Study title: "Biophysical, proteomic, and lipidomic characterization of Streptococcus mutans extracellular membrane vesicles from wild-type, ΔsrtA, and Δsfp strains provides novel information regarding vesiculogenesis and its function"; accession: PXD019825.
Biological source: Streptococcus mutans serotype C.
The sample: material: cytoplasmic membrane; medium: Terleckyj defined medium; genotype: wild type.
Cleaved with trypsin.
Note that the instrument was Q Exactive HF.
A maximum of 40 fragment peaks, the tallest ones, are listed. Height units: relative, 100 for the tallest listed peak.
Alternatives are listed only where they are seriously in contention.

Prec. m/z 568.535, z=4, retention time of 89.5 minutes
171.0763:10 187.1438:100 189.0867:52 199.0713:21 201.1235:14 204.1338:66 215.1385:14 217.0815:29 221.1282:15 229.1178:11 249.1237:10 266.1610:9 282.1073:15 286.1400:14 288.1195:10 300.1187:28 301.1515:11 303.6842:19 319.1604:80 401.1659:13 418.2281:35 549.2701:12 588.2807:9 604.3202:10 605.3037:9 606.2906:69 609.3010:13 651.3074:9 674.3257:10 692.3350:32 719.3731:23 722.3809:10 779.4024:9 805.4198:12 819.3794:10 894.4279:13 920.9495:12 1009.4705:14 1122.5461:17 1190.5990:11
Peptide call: DTTIDGLDIHKDDILGMVN(+0.98)GK - high, 99%
Formula: C96H159N25O36S
Matched intensity: 72%
Backbone bonds with an ion: 10 of 20
Protein's organism: Streptococcus mutans
Order taken from the database: D1-T2, T3-I4, D5-H10, D12-I14, G20-K21
Identified fragments: 204.1338 -> y2, 319.1604 -> y3, 418.2281 -> y4, 549.2701 -> y5, 606.2906 -> y6, 719.3731 -> y7, 1190.5990 -> y11, 920.9495 -> y17^2+, 217.0815 -> b2, 605.3037 -> b11^2+, 301.1515 -> y3-H2O, 199.0713 -> b2-H2O, 300.1187 -> b3-H2O, 189.0867 -> a2, 187.1438 -> int. TI-CO, 201.1235 -> int. ID-CO, 215.1385 -> int. TI, 229.1178 -> int. ID, 266.1610 -> int. HK, 286.1400 -> int. IDG, 401.1659 -> int. DGLD